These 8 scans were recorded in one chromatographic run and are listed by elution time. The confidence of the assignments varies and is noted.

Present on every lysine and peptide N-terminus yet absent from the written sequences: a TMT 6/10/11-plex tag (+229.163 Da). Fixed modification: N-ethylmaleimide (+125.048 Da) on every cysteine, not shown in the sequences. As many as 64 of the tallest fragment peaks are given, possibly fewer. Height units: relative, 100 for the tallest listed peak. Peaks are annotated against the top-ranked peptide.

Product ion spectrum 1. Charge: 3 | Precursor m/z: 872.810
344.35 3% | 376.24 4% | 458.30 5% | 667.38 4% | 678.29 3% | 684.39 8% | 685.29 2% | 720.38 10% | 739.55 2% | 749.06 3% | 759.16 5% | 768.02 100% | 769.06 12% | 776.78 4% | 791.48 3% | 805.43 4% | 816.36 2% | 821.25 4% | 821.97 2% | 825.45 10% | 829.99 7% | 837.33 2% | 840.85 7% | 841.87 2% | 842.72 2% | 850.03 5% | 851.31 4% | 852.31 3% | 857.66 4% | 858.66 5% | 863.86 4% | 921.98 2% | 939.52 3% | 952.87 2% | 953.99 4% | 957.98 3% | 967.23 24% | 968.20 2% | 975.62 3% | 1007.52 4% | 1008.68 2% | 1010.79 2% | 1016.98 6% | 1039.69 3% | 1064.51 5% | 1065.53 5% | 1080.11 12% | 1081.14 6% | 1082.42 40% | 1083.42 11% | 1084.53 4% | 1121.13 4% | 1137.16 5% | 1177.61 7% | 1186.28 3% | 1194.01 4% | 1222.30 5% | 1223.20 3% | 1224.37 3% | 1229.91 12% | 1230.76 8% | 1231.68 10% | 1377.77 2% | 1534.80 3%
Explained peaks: y9(2+) at 768.02, b7 at 1082.42, y14(2+) at 1080.11, b7 iso1 at 1083.42, b8(2+) at 720.38, y10(2+) at 825.45, b4 at 684.39, y8 at 1177.61, b2 at 458.30, y15(2+) at 1137.16, y6 at 1007.52, b10(2+) at 805.43, b15(2+) at 1121.13, y1 at 376.24, b1 at 344.35, b13(2+) at 975.62, b14(2+) at 1039.69, b4 iso1 at 685.29, y6 iso1 at 1008.68
Candidates, best first:
#1 NNPEPWN(+0.98)KLGPNEQYK (almost certain)
Matched intensity: 53%

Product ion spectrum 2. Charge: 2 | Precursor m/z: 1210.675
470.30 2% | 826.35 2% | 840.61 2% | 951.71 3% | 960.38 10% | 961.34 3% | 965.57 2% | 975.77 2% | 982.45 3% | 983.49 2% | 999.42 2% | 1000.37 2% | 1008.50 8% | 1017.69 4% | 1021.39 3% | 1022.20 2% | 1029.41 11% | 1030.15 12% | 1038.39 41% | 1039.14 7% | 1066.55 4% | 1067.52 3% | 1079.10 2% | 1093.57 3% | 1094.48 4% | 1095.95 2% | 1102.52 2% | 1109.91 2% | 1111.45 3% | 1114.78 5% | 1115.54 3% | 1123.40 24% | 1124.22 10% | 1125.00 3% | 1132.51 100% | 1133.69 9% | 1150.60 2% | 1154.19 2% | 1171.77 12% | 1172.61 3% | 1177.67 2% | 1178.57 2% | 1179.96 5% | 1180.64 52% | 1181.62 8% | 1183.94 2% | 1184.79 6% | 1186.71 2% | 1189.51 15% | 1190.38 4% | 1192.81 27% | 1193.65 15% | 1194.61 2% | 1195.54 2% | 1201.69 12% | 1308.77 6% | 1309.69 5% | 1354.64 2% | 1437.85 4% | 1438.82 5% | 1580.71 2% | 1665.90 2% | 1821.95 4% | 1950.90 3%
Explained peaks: y17(2+) at 1038.39, b17(2+) at 1123.40, y17-18(2+) at 1029.41, b9 at 1308.77, b8 at 1179.96, b9 iso1 at 1309.69, b7 at 1066.55, y9-17 at 1094.48, b10 at 1437.85, y9 at 1111.45, b7 iso1 at 1067.52, y8 at 982.45, y9-18 at 1093.57, y4 at 470.30, y8 iso1 at 983.49, b5 at 840.61
Candidates, best first:
#1 DILLRPELEELRNEHSAR isolated at M+1 (highly likely)
Matched intensity: 24%

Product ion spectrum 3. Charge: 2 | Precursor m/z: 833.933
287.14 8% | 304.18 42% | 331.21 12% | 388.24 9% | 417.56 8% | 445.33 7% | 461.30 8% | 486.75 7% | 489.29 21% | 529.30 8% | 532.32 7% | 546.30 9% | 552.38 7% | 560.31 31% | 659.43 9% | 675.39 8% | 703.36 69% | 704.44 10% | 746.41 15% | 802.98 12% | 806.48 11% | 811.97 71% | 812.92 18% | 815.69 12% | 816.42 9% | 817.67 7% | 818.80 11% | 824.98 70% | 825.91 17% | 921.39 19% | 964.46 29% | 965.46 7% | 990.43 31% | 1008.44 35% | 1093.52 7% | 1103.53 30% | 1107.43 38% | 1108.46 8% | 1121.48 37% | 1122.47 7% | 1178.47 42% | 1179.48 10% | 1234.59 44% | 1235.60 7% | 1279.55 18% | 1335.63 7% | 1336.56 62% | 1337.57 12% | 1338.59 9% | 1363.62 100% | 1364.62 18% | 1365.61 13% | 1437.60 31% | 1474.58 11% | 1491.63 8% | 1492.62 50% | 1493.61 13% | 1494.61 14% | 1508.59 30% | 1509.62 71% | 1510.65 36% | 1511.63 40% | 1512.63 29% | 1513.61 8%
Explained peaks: b11 at 1363.62, prec-18(2+) at 824.98, b5 at 703.36, y12 at 1336.56, b12 at 1492.62, b10 at 1234.59, y2 at 304.18, y10 at 1178.47, y9 at 1107.43, b9 at 1121.48, b8 at 1008.44, b8-18 at 990.43, b4 at 560.31, b9-18 at 1103.53, y8 at 964.46, b3 at 489.29, b7 at 921.39, y11 at 1279.55, b11 iso1 at 1364.62, y6 at 746.41, b12 iso1 at 1493.61, b1 at 331.21, y12 iso1 at 1337.57, b12-18 at 1474.58, b5 iso1 at 704.44, y10 iso1 at 1179.48, y4 at 546.30, b2 at 388.24, y5 at 659.43, b6-18 or y7-17 at 816.42, y9 iso1 at 1108.46, y2-17 at 287.14, a3 at 461.30, y4-17 at 529.30, a5 at 675.39, a11 at 1335.63, y8 iso1 at 965.46, b9 iso1 at 1122.47, b10 iso1 at 1235.60, a4 at 532.32, a9 at 1093.52
Candidates, best first:
#1 TGTAE(+14.02)MSSILEER (highly likely)
Matched intensity: 67%

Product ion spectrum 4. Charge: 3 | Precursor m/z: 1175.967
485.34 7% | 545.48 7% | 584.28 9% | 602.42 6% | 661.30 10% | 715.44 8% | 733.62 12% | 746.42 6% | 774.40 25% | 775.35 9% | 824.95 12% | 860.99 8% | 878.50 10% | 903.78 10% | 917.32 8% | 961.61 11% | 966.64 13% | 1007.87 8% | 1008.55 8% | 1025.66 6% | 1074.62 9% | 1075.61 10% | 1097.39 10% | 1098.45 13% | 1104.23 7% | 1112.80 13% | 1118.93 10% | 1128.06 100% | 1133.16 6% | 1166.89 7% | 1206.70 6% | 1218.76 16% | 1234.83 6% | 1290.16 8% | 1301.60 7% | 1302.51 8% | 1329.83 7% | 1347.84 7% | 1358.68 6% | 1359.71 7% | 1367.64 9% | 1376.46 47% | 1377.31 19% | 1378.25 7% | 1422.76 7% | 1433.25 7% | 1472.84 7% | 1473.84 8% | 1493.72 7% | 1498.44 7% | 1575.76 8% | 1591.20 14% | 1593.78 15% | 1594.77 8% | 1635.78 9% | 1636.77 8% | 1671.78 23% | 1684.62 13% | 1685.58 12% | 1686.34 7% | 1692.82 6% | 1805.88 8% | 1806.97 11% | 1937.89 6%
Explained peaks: y21(2+) at 1376.46, b5 at 774.40, y10 at 1593.78, y25(2+) at 1591.20, b16(2+) at 966.64, y16(2+) at 1112.80, y2 at 733.62, b13(2+) at 824.95, y12 iso1 at 1806.97, y12(2+) at 903.78, y5 at 1075.61, b4 at 661.30, b5 iso1 at 775.35, y2-18 at 715.44, b15(2+) at 917.32, y12 at 1805.88, b22(2+) or y19-18(2+) at 1290.16, y10 iso1 at 1594.77, y22(2+) at 1433.25, b10 at 1301.60, y23(2+) at 1498.44, b12-18 at 1493.72, y11 at 1692.82, a5 at 746.42, y18(2+) at 1234.83, y6 at 1206.70
Candidates, best first:
#1 DGQMLPGEDEPLHALVTANTMENVKK isolated at M+1 (highly likely)
Matched intensity: 40%

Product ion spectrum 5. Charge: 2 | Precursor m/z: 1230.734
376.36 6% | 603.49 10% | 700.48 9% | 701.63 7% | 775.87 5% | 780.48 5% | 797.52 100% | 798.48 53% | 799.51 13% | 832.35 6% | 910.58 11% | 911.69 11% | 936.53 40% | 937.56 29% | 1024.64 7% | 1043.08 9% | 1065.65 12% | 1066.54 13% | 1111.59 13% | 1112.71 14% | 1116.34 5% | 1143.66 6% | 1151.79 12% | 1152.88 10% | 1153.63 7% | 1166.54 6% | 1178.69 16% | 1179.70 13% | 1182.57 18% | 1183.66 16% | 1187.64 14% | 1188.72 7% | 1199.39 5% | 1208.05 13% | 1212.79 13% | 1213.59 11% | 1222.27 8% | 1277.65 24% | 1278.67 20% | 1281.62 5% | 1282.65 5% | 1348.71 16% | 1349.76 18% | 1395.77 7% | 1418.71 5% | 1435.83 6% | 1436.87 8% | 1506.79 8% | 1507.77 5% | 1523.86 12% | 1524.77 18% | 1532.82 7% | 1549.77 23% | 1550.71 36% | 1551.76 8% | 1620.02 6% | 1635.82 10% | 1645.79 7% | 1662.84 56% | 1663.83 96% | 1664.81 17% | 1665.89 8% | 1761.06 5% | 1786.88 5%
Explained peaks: y5 at 797.52, b11 at 1662.84, y5 iso1 at 798.48, b4 at 936.53, b4 iso1 at 937.56, b7 at 1277.65, b10 at 1549.77, b7 iso1 at 1278.67, y9 at 1182.57, y9 iso1 at 1183.66, b8 at 1348.71, b6 at 1178.69, b6 iso1 at 1179.70, y8 at 1111.59, b5 at 1065.65, y12 at 1523.86, y6 at 910.58, y3 at 603.49, y4 at 700.48, y12-17 at 1506.79, b10-17 at 1532.82, y7 at 1024.64, b11-17 at 1645.79, b9 at 1435.83, y1 at 376.36, y10 at 1281.62, y5-17 at 780.48, b9-17 at 1418.71, y12-17 iso1 at 1507.77
Candidates, best first:
#1 SKFDELVASNLPPNLK isolated at M+1 (about even)
#2 SKFDELVASN(+0.98)LPPNLK (about even)

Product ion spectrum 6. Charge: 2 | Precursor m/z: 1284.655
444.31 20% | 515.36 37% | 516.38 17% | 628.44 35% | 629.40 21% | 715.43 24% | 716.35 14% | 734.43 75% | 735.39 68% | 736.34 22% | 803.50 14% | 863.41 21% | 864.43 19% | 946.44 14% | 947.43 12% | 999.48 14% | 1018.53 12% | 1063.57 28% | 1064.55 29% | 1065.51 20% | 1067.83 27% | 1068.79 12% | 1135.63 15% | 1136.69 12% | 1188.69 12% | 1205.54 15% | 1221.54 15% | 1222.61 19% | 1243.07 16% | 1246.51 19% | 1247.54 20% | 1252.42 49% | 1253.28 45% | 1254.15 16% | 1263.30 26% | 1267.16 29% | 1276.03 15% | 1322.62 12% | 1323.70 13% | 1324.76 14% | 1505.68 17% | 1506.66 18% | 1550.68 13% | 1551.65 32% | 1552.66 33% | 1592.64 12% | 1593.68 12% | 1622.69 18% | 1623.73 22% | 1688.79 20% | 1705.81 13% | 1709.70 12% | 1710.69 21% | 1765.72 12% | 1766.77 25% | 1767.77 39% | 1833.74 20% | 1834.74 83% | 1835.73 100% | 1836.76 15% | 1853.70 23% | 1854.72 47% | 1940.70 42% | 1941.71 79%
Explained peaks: y6 at 734.43, b3 at 515.36, b4 at 628.44, y9 at 1063.57, b5 at 715.43, y7 at 863.41, b16 at 1833.74, b2 at 444.31, b3 iso1 at 516.38, y11 at 1221.54, b8 at 946.44, b9-18 at 999.48, b5 iso1 at 716.35, y13 at 1550.68, y12 at 1322.62, y16 at 1765.72
Candidates, best first:
#1 DVALSSGSACTSASLEPSYVLR isolated at M+1 (almost certain)
Matched intensity: 23%

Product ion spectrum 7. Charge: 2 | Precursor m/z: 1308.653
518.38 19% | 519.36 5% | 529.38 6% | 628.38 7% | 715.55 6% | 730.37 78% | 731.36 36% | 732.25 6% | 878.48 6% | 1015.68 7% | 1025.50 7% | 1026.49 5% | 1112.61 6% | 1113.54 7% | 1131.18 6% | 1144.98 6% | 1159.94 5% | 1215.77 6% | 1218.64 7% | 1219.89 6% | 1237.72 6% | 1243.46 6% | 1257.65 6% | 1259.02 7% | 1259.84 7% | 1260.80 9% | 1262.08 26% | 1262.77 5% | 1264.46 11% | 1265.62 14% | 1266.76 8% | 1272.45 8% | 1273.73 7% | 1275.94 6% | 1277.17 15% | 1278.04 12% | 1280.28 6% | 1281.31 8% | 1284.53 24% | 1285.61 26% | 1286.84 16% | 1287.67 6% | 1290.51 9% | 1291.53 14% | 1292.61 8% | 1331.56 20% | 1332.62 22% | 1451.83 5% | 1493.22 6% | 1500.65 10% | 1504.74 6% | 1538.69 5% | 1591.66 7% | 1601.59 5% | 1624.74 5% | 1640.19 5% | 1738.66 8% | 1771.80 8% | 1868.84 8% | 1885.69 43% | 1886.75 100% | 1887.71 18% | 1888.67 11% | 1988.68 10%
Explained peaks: b15 at 1886.75, y6 at 730.37, y6 iso1 at 731.36, b9 at 1284.53, y12 at 1332.62, y4 at 518.38, b15 iso1 at 1887.71, y18 at 1988.68, b11 at 1500.65, y16 at 1738.66, b15-18 at 1868.84, b14 at 1771.80, y15 at 1591.66, b6 at 1025.50, b3 at 628.38, y14 at 1504.74, b5 at 878.48, b2 at 529.38, b7 at 1112.61, b12 at 1601.59, b6 iso1 at 1026.49, y4 iso1 at 519.36
Candidates, best first:
#1 LWVSYFSGDSQ(+0.98)TGLDPDLETR (highly likely)
#2 LWVSYFSGDSQTGLDPDLETR isolated at M+1 (less likely)
Matched intensity: 50%

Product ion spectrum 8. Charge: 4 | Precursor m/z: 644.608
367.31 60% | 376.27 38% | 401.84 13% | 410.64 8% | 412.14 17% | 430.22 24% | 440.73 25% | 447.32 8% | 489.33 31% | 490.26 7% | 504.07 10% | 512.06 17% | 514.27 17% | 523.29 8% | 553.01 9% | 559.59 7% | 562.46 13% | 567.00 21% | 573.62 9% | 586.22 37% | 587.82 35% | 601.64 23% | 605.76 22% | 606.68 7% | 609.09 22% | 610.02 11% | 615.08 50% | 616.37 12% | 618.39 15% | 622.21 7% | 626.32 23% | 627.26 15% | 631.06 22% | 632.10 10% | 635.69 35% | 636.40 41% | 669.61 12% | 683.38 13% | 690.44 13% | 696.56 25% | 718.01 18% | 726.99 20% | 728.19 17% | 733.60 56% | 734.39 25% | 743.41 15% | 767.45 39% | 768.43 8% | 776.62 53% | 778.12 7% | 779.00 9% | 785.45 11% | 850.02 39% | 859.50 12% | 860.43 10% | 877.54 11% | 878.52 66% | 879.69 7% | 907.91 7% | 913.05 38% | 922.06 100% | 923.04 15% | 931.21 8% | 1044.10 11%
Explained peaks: b16(2+) at 922.06, b15(2+) at 878.52, y4(2+) at 367.31, y4 at 733.60, b13(2+) at 776.62, y3 at 636.40, b13-18(2+) at 767.45, b14(2+) at 850.02, b16-18(2+) at 913.05, y1 at 376.27, y2 at 489.33, b12(2+) or y11-18(2+) at 726.99, b12-18(2+) at 718.01, y3-18 at 618.39, b11(2+) at 683.38, y8(2+) at 562.46, y16(3+) at 669.61, y6-18 at 859.50, y6 or y14(2+) at 877.54, b18(2+) at 1044.10, y2 iso1 at 490.26
Candidates, best first:
#1 AVIGDHGD(-18.01)EIFSVFGSPFLK (about even)
#2 AVIGDHGDE(-18.01)IFSVFGSPFLK (less likely)
#3 AVIGD(-18.01)HGDEIFSVFGSPFLK (less likely)

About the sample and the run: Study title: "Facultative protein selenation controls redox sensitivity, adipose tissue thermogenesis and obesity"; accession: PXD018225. The sample was obtained from Mus musculus. For digestion, trypsin was used. The instrument in this experiment was LTQ Orbitrap Velos; ions were fragmented by CID. Fragment tolerance: 0.5 m/z.